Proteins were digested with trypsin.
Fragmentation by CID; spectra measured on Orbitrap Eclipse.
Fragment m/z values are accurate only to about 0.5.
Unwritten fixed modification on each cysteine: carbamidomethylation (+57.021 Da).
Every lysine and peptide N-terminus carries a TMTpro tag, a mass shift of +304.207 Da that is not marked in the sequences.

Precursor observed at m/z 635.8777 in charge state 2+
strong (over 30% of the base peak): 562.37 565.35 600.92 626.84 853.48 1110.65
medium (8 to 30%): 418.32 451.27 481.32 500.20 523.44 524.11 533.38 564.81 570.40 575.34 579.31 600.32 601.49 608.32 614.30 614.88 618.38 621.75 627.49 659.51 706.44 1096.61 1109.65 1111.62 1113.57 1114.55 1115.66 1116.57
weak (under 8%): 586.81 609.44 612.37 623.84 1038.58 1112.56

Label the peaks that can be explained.
y6 706.44
y7 853.48
b1 418.32
b2 565.35
b7 1096.61
parent-H2O++ 626.84

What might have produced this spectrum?
LFPFTSVR
Confidence: 99%
Alternatives: n/a

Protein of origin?
Uncharacterized protein (KY5_0715, A0A291Q2H9), residues 425 to 432.

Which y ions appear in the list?
y6 and y7.